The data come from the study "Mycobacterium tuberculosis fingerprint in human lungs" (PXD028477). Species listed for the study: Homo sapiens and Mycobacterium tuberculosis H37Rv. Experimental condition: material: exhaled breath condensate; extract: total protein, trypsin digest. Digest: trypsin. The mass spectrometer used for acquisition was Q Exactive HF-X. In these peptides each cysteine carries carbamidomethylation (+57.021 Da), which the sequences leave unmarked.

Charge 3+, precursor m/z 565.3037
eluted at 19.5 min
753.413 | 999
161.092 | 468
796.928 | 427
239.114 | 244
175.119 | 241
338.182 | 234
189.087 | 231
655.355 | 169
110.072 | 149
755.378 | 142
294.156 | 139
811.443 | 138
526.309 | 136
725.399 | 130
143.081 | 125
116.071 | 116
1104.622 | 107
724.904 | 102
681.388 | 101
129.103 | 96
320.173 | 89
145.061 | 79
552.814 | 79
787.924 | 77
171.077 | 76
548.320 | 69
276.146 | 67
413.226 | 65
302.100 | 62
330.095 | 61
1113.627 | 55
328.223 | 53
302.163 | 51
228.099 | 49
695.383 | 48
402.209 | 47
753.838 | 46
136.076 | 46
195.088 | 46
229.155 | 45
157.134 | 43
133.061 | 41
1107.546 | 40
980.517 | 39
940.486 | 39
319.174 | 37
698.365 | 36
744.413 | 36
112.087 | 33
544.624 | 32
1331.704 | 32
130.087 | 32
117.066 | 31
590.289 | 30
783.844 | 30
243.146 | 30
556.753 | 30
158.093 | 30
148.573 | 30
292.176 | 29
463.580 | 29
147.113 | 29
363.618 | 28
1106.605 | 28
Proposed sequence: TSGSTRPPVGVEITHR
Match probability: 99%
Other contenders: -
Theoretical neutral mass: 1692.8907 Da | Precursor error: -0.9 ppm | Explained intensity: 67% | Backbone bonds with an ion: 11 of 15 | Organism: Mycobacterium tuberculosis | Specificity: one end was not made by the enzyme
Explained peaks:
y1: 175.119
y3: 413.226
y4: 526.309
y5: 655.355
y7: 811.443
y10: 1104.622
y10++: 552.814
y12++: 681.388
y13++: 724.904
y14++: 753.413
y15++: 796.928
b2: 189.087
b6: 590.289
b10: 940.486
y1-NH3: 158.093
y5-H2O++: 319.174
y14-H2O++: 744.413
y15-H2O++: 787.924
b2-H2O: 171.077
b3-H2O: 228.099
a2: 161.092
internal SG-CO: 117.066
internal SG: 145.061
internal TH: 239.114
internal GSTR: 402.209
imm. H: 110.072
imm. R-NH3: 112.087
y13++ iso1: 725.399